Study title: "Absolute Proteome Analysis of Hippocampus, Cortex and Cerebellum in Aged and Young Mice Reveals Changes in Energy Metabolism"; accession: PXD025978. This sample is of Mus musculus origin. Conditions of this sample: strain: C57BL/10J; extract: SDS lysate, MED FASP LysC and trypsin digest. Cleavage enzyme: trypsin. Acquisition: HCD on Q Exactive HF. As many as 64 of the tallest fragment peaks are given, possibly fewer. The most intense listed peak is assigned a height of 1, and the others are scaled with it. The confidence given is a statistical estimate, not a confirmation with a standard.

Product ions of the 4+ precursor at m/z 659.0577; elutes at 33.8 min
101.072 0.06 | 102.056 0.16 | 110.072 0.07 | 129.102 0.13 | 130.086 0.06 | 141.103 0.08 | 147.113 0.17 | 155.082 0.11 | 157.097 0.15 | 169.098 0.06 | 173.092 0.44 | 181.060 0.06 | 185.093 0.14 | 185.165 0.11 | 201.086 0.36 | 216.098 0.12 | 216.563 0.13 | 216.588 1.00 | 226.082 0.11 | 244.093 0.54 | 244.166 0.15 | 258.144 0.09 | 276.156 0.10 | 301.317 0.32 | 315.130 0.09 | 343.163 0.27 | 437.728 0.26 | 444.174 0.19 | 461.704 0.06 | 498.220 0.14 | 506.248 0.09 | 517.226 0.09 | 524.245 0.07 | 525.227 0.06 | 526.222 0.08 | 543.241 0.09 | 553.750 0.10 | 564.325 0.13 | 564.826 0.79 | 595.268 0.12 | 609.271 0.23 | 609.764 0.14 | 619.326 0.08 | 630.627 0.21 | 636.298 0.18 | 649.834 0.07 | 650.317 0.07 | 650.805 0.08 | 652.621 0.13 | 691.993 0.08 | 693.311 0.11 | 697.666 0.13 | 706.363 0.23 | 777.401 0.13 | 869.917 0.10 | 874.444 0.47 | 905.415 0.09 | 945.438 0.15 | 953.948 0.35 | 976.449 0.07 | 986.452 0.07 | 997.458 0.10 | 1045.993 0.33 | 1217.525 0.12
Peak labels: 147.113 -> y1; 276.156 -> y2; 506.248 -> y4; 619.326 -> y5; 706.363 -> y6; 777.401 -> y7; 874.444 -> y8; 437.728 -> y8 2+; 869.917 -> y16 2+; 905.415 -> y17 2+; 953.948 -> y18 2+; 636.298 -> y18 3+; 997.458 -> y19 2+; 1045.993 -> y20 2+; 697.666 -> y20 3+; 201.086 -> b2; 315.130 -> b3; 444.174 -> b4; 543.241 -> b5; 129.102 -> y1-H2O; 130.086 -> y1-NH3; 258.144 -> y2-H2O; 945.438 -> y18-NH3 2+; 525.227 -> b5-H2O; 526.222 -> b5-NH3; 595.268 -> b12-NH3 2+; 173.092 -> a2; 141.103 -> int. PA-CO; 157.097 -> int. PS-CO; 169.098 -> int. PA; 185.093 -> int. PS; 216.098 -> int. EN-CO; 226.082 -> int. EN-H2O; 244.093 -> int. EN; 343.163 -> int. NEV; 101.072 -> Imm-Q; 102.056 -> Imm-E; 110.072 -> Imm-H
Peptide matches: {"AENEVPSPASSHHSSNQPASLTEEK": 0.99}
Mass error: +0.6 ppm
Observed mass: 2632.202 Da
Order not fixed by the main ion series: A1-E2, S10-Q17, T22-E23